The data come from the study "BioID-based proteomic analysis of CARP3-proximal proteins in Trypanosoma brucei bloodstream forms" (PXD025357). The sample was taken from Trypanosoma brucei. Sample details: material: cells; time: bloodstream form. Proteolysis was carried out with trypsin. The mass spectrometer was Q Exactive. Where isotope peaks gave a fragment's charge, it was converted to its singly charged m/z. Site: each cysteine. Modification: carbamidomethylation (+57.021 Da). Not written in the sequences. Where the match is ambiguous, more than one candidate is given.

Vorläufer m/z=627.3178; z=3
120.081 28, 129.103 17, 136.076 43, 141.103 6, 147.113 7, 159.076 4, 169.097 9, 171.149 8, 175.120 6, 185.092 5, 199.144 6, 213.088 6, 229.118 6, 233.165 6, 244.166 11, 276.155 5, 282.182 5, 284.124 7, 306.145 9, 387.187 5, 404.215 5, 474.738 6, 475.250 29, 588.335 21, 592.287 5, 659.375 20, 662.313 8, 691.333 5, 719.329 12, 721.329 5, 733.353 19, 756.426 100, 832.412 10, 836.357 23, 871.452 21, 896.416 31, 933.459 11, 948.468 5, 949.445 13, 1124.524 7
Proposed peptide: AKFEADAYIDPAIAQEK - secure
Modified residues: none
Theoretical neutral mass: 1878.9363 Da
Mass error: -2.5 ppm
Backbone bonds with an ion: 11 of 16
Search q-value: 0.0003
Protein match: Stress-induced protein sti1, putative (Tb05.26K5.210, Q57ZX0)
Position in protein: 349-365
Protein's organism: Trypanosoma brucei
Measured neutral mass: 1878.932 Da
Peak assignments:
120.081 28 imm. F, 129.103 17 y1-H2O, 136.076 43 imm. Y, 141.103 6 int PA-CO, 147.113 7 y1, 159.076 4 ?, 169.097 9 int PA, 171.149 8 ?, 175.120 6 ?, 185.092 5 int DP-CO, 199.144 6 ?, 213.088 6 int DP, 229.118 6 int ID, 233.165 6 ?, 244.166 11 ?, 276.155 5 y2, 282.182 5 int PAI, 284.124 7 int DPA, 306.145 9 ?, 387.187 5 y3-NH3, 404.215 5 y3, 474.738 6 ?, 475.250 29 y4, 588.335 21 y5, 592.287 5 ?, 659.375 20 y6, 662.313 8 b6, 691.333 5 ?, 719.329 12 ?, 721.329 5 ?, 733.353 19 b7, 756.426 100 y7, 832.412 10 ?, 836.357 23 ?, 871.452 21 y8, 896.416 31 b8, 933.459 11 ?, 948.468 5 ?, 949.445 13 ?, 1124.524 7 b10